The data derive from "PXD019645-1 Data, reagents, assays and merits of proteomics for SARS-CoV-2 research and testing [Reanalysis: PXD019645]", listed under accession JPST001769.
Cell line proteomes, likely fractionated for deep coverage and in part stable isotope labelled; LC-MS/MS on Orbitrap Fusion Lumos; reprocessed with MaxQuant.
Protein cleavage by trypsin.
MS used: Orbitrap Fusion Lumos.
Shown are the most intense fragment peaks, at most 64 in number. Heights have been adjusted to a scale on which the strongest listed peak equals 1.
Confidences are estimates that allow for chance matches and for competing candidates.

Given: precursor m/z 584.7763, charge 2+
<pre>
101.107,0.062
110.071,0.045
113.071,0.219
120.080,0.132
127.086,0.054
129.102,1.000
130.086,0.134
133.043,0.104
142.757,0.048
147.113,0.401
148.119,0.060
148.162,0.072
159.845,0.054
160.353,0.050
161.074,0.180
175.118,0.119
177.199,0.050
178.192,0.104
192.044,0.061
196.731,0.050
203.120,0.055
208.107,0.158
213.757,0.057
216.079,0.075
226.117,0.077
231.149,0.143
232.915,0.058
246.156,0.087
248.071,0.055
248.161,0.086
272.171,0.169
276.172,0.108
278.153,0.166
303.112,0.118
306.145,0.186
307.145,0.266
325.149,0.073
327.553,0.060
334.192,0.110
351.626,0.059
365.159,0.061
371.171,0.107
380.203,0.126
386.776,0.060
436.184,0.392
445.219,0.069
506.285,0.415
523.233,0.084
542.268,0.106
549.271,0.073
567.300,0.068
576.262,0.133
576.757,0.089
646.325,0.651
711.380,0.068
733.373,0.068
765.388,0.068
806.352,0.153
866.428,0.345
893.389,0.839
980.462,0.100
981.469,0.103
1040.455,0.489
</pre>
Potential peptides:
- KFSC(cam)PIC(cam)EK	high
Molecular formula: C50H81N13O15S2
Precursor mass error: -3.1 ppm
Share of listed intensity explained: 49%
Bonds covered: 8 of 8
Measured neutral mass: 1167.538 Da
Assigned peaks: a1 = 101.107; imm. F = 120.080; y1-H2O = 129.102; y1-NH3 = 130.086; imm. C(cam) = 133.043; y1 = 147.113; b2 = 276.172; y3 = 436.184; b4 = 523.233; y4 = 549.271; prec-NH3^2+ = 576.262; y5 = 646.325; b6 = 733.373; y6 = 806.352; b7 = 893.389; y8 = 1040.455